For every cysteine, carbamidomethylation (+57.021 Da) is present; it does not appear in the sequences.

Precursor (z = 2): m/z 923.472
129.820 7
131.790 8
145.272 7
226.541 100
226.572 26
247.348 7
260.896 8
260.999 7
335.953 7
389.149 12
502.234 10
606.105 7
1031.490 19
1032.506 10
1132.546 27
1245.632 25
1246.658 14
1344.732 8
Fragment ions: [(1132.546, "y11"), (1245.632, "y12 +I"), (1344.732, "y13 +V"), (389.149, "b3 +VCE"), (502.234, "b4 +L")]
Assignment: VCELVITGQGDSVELAR, probability 90%
PTMs: only the fixed ones
Theoretical neutral mass: 1844.9302 Da
Explained intensity: 27%
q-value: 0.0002
Observed mass: 1844.929 Da

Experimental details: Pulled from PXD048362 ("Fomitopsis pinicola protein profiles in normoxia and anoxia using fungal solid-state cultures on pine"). The sample comes from Fomitopsis pinicola. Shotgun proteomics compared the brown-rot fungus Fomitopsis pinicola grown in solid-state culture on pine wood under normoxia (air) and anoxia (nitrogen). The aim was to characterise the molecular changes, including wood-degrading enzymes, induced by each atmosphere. The proteins had been digested by trypsin. What were the spectra measured on? Orbitrap Exploris 480.